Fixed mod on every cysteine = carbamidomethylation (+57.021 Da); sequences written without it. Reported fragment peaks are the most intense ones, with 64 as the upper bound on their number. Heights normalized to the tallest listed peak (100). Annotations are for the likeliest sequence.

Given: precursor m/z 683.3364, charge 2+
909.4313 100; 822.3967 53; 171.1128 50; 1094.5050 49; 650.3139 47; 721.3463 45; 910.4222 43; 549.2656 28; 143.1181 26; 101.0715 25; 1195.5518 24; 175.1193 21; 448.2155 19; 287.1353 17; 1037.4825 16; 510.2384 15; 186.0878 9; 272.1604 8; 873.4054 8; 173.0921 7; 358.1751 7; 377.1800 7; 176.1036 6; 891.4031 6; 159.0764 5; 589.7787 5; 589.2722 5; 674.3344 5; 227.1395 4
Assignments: {"y1 +R": 175.1193, "y3 +SD": 377.1800, "y4 +A": 448.2155, "y5 +T": 549.2656, "y6 +T": 650.3139, "y7 +A": 721.3463, "y8 +T": 822.3967, "y9 +S": 909.4313, "y10 +Q": 1037.4825, "y11 +G": 1094.5050, "y12 +T": 1195.5518, "b2 +VA": 171.1128, "b3 +T": 272.1604, "y9-H2O": 891.4031, "y10-H2O²⁺": 510.2384, "y12-H2O²⁺": 589.2722, "y12-NH3²⁺": 589.7787, "a2": 143.1181, "p-H2O²⁺": 674.3344, "internal TG": 159.0764, "internal AT": 173.0921, "internal GQ": 186.0878, "internal TGQ": 287.1353, "internal ATGQ": 358.1751, "immonium Q": 101.0715}
Ranked matches:
#1 VATGQSTATTASDR (99%)
Error: +3.7 ppm; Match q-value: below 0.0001; Measured neutral mass: 1364.658 Da; Stretches of unproven order: V1-A2, S12-D13

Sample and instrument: organism=Amycolatopsis mediterranei S699. Sample conditions: material: cells. Protease: trypsin. Acquired on Q Exactive.